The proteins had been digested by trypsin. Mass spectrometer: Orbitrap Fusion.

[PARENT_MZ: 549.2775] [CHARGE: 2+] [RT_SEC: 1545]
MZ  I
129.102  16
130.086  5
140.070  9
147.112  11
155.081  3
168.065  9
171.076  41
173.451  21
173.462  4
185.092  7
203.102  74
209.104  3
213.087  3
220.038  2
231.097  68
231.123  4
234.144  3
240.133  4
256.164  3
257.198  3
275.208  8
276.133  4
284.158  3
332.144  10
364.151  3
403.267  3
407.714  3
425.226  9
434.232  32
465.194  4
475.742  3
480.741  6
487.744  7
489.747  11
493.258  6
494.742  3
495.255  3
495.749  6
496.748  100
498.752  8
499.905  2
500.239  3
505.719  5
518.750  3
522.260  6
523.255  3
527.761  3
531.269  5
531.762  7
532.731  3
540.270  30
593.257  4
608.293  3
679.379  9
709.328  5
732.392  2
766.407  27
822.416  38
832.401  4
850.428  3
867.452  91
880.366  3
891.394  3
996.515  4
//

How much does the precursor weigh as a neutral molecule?
The calculation (m/z − 1.00728) × 2 returns 1096.540 Da.

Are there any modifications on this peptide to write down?
No modifications to list.

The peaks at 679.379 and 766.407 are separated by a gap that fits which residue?
The difference is 87.028, which corresponds to serine (S), residue mass 87.032.

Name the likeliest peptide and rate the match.
TETSEFQKK
Estimated probability: 99%
Lower-ranked matches: nothing close

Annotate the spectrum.
y1-18 = 129.10, y1-17 = 130.09, y1 = 147.11, a2 = 203.10, b2-18 = 213.09, b2 = 231.10, y2-18 = 257.20, y2 = 275.21, int(FQ) = 276.13, b3 = 332.14, int(SEF) = 364.15, y3 = 403.27, y7-18(2+) = 425.23, y7(2+) = 434.23, int(TSEF) = 465.19, y8-18(2+) = 489.75, y8(2+) = 498.75, precursor-18(2+) = 540.27, y5 = 679.38, y6 = 766.41, y7-17 = 850.43, y7 = 867.45